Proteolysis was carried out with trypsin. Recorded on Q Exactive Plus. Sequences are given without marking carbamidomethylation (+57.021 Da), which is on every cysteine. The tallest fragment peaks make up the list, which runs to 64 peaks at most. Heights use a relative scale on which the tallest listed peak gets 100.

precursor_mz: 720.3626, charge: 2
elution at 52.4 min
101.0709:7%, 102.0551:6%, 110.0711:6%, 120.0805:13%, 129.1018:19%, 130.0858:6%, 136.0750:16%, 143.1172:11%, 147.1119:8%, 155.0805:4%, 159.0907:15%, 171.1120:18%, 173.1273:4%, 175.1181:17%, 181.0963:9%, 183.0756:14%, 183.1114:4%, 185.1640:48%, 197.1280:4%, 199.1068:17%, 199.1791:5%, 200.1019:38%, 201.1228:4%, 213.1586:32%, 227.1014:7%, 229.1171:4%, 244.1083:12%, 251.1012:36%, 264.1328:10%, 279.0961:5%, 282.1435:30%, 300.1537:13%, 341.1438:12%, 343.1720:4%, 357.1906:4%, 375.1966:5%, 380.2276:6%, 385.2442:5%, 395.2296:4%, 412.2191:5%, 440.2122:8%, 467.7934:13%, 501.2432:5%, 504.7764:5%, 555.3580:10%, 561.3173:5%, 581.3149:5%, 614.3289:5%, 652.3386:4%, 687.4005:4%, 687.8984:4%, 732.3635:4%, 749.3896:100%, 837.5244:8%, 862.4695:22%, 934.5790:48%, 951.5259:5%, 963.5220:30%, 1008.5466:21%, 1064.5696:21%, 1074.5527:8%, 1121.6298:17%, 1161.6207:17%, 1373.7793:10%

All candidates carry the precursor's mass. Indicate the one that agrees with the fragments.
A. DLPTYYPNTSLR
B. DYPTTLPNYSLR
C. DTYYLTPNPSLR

B
Totals of matched b and y ions: 2 for A, 10 for B and 1 for C.

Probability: 0.99
Peak annotations:
mz,ion
136.08,imm. Y
175.12,y1
251.10,a2
279.10,b2
282.14,internal PTT-H2O
300.15,internal PTT
375.20,y6++
581.31,y10++
652.34,y5
732.36,y6-NH3
749.39,y6
862.47,y7
963.52,y8
1064.57,y9
1161.62,y10